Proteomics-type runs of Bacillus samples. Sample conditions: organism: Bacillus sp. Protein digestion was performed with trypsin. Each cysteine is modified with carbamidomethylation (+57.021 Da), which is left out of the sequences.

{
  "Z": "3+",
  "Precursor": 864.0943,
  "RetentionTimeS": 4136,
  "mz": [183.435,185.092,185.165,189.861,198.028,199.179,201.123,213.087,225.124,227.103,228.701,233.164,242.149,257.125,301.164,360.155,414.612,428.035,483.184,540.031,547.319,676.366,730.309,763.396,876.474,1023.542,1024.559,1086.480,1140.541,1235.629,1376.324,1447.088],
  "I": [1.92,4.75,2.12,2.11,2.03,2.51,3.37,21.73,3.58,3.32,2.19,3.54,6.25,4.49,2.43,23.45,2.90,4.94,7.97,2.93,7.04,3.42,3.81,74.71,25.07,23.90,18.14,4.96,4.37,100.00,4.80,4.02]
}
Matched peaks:
ion	m/z
y11	1235.629
y7	763.396
y8	876.474
y9	1023.542
PDF internal	360.155
PD internal	213.087
y5	547.319
b2	242.149
PD-CO internal	185.092
QQ internal	257.125
b10	1140.541
b2-NH3	225.124
y6	676.366
IS internal	201.123
Suggested sequence: IQQQQDIDNGTLPDFISETASIR picked at isotope +1
Probability correct: 0.90
Close rivals: none found
Chemical formula: C110H177N31O41; Calculated mass: 2588.2718 Da; Intensity explained: 80%; Bonds covered: 8 of 22; Neutral mass: 2589.261 Da (M+1 peak); Residues whose order the peaks leave open: I1-Q2, Q3-G10, T11-L12, P13-D14, T19-R23